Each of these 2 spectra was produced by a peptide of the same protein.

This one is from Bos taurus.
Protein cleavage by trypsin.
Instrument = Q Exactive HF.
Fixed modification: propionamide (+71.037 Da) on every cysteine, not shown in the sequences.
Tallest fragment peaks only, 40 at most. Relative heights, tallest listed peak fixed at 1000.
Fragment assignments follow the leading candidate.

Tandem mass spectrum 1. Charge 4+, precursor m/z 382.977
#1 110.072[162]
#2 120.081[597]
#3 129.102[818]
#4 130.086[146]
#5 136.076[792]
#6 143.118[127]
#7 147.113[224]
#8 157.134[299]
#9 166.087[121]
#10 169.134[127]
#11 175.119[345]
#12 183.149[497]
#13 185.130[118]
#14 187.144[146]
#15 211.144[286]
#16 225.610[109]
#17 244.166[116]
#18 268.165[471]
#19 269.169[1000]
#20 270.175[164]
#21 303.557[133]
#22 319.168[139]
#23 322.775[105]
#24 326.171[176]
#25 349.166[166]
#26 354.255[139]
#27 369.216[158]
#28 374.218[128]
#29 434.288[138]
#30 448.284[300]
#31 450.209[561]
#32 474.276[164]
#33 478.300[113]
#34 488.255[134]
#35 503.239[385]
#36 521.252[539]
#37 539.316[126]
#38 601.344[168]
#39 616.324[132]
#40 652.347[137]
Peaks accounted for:
175.12 → y1 +R
349.17 → y2 +C
450.21 → y3 +T
225.61 → y3^2
521.25 → y4 +A
448.28 → b8^2
503.24 → y4-18
616.32 → y5-18
211.14 → b2-17
326.17 → b3-17
539.32 → b5-18
Interpretation: KVDLTKPLIATCR [0.99]

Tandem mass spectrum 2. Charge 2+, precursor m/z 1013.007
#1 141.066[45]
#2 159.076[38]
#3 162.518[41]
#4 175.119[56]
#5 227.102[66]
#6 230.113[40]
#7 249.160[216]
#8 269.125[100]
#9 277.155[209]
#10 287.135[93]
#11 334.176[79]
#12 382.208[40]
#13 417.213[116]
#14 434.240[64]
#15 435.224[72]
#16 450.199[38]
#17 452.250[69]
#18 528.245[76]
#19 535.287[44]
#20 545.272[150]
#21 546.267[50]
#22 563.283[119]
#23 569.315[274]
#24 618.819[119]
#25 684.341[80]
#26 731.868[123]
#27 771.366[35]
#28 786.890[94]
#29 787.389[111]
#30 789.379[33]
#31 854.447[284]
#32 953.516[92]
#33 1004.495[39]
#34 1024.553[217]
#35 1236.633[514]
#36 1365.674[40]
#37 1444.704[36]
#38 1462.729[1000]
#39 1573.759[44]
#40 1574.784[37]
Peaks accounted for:
175.12 → y1 +R
569.32 → y5
684.34 → y6 +D
854.45 → y8 +GL
953.52 → y9 +V
1024.55 → y10 +A
1236.63 → y12 +PD
618.82 → y12^2
1365.67 → y13 +E
1462.73 → y14 +P
731.87 → y14^2
277.16 → b2 +YL
334.18 → b3 +G
435.22 → b4 +T
563.28 → b5 +Q
789.38 → b7 +PE
1573.76 → y15-17
786.89 → y15-18^2
787.39 → y15-17^2
417.21 → b4-18
545.27 → b5-18
771.37 → b7-18
249.16 → a2
535.29 → a5
1004.50 → p-17^2
141.07 → internal-GT-18
159.08 → internal-GT
227.10 → internal-PE
230.11 → internal-TQ
269.13 → internal-GTQ-18
287.14 → internal-GTQ
Interpretation: YLGTQPEPDAVGLDSGHIR [0.99]

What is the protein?
Thiosulfate sulfurtransferase (TST, P00586).

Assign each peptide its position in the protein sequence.
YLGTQPEPDAVGLDSGHIR (188-206), KVDLTKPLIATCR (237-249).

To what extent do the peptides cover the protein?
11% (32 of 297 residues).